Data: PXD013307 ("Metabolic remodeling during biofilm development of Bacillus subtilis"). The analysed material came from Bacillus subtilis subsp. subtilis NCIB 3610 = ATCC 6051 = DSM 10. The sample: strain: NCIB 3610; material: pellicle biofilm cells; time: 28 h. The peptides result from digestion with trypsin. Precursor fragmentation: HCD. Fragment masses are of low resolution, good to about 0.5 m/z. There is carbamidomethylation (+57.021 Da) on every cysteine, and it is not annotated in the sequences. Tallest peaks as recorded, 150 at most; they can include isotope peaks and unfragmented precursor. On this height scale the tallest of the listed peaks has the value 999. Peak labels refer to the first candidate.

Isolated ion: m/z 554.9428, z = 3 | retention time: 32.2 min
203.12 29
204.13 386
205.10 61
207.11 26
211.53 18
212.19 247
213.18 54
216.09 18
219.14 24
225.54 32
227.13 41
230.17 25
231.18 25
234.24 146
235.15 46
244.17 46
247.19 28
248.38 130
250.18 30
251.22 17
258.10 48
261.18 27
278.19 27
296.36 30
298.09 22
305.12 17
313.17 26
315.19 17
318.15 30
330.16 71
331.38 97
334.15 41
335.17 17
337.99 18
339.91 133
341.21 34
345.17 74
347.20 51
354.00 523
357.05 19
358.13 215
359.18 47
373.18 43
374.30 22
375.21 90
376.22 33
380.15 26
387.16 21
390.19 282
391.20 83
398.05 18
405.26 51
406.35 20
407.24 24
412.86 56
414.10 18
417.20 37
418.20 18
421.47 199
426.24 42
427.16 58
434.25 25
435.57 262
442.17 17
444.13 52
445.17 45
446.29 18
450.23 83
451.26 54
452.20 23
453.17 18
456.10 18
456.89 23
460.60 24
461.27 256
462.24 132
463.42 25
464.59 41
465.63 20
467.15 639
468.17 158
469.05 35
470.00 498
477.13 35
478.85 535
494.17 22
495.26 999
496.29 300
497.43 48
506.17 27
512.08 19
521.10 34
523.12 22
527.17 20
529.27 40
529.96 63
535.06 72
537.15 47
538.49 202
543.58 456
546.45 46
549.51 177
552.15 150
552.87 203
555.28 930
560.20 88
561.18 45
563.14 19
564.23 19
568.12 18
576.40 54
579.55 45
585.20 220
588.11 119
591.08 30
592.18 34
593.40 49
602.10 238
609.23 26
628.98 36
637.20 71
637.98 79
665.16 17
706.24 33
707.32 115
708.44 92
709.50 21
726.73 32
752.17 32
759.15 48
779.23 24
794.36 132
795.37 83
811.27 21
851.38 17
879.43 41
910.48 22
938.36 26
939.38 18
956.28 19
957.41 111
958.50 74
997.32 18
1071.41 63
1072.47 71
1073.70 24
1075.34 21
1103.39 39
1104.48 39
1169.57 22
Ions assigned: b4 at 495.26, b8^2 at 478.85, b6^2 or y6^2 at 354.00, y2 at 204.13, b4+i at 496.29, y3 at 390.19, y4 at 461.27, b10^2 at 602.10, y10^2 at 585.20, b3 at 358.13, b9^2 at 552.15, y7 at 794.36, b4^2 at 248.38, y6 at 707.32, y8 at 957.41, y5 at 560.20, y7+i at 795.37, y3+i at 391.20, y8+i at 958.50, a3 at 330.16, b3+i at 359.18, b2 at 244.17, b2-NH3 at 227.13, b6 at 706.24
Top candidate: RSNHPNYSFVAWGK
P(correct): 0.99
Competing matches: nothing close
PTMs: none; Elemental formula: C76H107N23O20; Calculated mass: 1661.8063 Da; Precursor error: +0.2 ppm; Share of listed intensity explained: 38%; Bond coverage: 10 of 13; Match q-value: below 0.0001; From protein: SPbeta prophage-derived aminoglycoside N(3')-acetyltransferase-like protein YokD (yokD, O32003); Taxon: Bacillus subtilis; Observed mass: 1661.807 Da; Order not shown by the fragments: R1-S2, P5-N6, G13-K14